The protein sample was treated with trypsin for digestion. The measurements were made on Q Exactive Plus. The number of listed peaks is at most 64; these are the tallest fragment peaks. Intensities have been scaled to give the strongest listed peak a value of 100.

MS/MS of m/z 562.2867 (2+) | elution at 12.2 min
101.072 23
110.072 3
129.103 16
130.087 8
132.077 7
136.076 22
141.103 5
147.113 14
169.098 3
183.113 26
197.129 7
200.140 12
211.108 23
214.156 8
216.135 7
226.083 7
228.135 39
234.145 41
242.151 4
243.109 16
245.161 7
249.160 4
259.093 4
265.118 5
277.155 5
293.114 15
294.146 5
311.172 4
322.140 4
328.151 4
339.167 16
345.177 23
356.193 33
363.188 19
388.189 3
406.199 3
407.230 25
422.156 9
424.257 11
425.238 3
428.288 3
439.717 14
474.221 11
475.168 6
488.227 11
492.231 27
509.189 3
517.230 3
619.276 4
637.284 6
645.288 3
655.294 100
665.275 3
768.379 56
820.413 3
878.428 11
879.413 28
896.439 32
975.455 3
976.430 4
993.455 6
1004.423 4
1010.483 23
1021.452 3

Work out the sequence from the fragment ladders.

With m/z 562.2867 and charge 2+, the precursor has a neutral mass of 1122.559 Da.

y fragments, read from the C-terminus, starting with one water and one proton (19.018):
y1 147.113: +128.095 = K
y2 234.145: +87.032 = S
y3 363.188: +129.043 = E
y4 492.231: +129.043 = E
y5 655.294: +163.063 = Y
y6 768.379: +113.085 = L/I
y7 896.439: +128.060 = Q
y8 1010.483: +114.044 = N
From: last y ion; to: whole peptide (MH+); difference: 113.08 = L/I

b-ion ladder, read starting at the N-terminus, from a single proton (1.007):
b2 228.135: +227.128 = a gap consistent with A + R, or L/I + N, or Q + V
b3 356.193: +128.058 = Q

With a calculated mass of 1122.556 Da, LNQIYEESK is the matched peptide. The ladders do not distinguish L from I.

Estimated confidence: near certain
Explained peaks:
  147.113 y1
  234.145 y2
  363.188 y3
  492.231 y4
  655.294 y5
  328.151 y5^2
  768.379 y6
  896.439 y7
  1010.483 y8
  228.135 b2
  356.193 b3
  129.103 y1-H2O
  130.087 y1-NH3
  216.135 y2-H2O
  345.177 y3-H2O
  474.221 y4-H2O
  637.284 y5-H2O
  878.428 y7-H2O
  879.413 y7-NH3
  439.717 y7-H2O^2
  993.455 y8-NH3
  211.108 b2-NH3
  339.167 b3-NH3
  200.140 a2
  214.156 internal QI-CO
  242.151 internal QI
  243.109 internal NQ
  249.160 internal IY-CO
  259.093 internal EE
  265.118 internal YE-CO
  277.155 internal IY
  293.114 internal YE
  388.189 internal IYE-H2O
  406.199 internal IYE
  422.156 internal YEE
  509.189 internal YEES
  101.072 immonium Q
  136.076 immonium Y